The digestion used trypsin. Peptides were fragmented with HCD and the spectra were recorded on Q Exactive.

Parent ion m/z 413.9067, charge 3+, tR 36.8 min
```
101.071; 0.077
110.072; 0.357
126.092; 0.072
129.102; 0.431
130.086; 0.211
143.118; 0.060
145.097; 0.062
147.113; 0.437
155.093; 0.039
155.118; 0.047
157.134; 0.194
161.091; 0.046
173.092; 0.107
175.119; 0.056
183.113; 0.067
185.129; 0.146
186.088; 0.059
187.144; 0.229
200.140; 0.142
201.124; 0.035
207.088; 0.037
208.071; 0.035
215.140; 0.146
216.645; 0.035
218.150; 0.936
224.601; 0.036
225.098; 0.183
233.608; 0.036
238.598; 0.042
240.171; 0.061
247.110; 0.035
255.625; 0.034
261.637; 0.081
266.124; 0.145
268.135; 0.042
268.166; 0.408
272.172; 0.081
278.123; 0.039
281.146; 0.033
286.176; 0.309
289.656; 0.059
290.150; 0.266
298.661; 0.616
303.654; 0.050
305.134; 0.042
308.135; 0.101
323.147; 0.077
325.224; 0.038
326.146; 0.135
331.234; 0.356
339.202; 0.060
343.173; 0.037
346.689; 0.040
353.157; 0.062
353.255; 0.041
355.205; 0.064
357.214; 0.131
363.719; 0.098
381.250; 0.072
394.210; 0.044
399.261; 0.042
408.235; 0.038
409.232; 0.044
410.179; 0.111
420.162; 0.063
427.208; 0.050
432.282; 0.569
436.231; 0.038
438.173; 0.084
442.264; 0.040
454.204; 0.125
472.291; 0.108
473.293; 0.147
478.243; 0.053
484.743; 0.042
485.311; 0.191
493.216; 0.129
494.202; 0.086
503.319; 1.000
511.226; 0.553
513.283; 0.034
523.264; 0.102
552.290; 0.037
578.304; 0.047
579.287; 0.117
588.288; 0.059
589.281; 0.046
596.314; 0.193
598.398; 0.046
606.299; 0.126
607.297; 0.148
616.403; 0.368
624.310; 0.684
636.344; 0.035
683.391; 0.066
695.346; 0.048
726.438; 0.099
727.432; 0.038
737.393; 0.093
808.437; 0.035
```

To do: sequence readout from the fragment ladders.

The precursor at m/z 413.9067, charge 3+, has a neutral mass of 1238.698 Da.

y series, reading in from the C-terminus, initial value water plus a proton (19.018):
y1 147.113: +128.095 = K
y2 218.150: +71.037 = A
y3 331.234: +113.084 = L/I
y4 432.282: +101.048 = T
y5 503.319: +71.037 = A
y6 616.403: +113.084 = L/I
From the end of the y ladder to the whole peptide (MH+): 623.30 = unidentified residues

For the b series, read from the N-terminus and start from a proton (1.007):
b 326.146: +325.139 = unidentified residues
b 454.204: +128.058 = Q
b 511.226: +57.022 = G
b 624.310: +113.084 = L/I
b 737.393: +113.083 = L/I
b 808.437: +71.044 = A

These steps get as far as <gap 325.139>QGLLATLAK, leaving the gaps open. L stands for leucine or isoleucine, which have the same mass.

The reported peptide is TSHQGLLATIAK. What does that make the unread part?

325.139 Da is TSH, whose residues add up to 325.139.
Its calculated mass is 1238.698 Da, and the precursor gives 1238.698.

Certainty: very strong
Fragment matches: 101.071 is imm(Q), 110.072 is imm(H), 129.102 is y1-H2O, 130.086 is y1-NH3, 145.097 is int(AT-CO), 147.113 is y1, 157.134 is int(LA-CO), 161.091 is a2, 173.092 is int(AT), 185.129 is int(LA), 186.088 is int(QG), 187.144 is int(TI-CO), 200.140 is y2-H2O, 201.124 is y2-NH3, 207.088 is int(SH-H2O), 215.140 is int(TI), 216.645 is y4^2, 218.150 is y2, 225.098 is int(SH), 247.110 is b5-H2O^2, 266.124 is int(HQ), 268.166 is int(LAT-H2O), 286.176 is int(LAT), 303.654 is b6-H2O^2, 308.135 is b3-H2O, 323.147 is int(HQG), 326.146 is b3, 331.234 is y3, 353.157 is int(SHQ), 357.214 is int(ATIA), 399.261 is int(LLAT), 408.235 is parent-NH3^3, 410.179 is int(SHQG), 432.282 is y4, 436.231 is int(HQGL), 454.204 is b4, 485.311 is y5-H2O, 493.216 is b5-H2O, 494.202 is b5-NH3, 503.319 is y5, 511.226 is b5, 596.314 is a6, 598.398 is y6-H2O, 606.299 is b6-H2O, 616.403 is y6, 624.310 is b6, 737.393 is b7, 808.437 is b8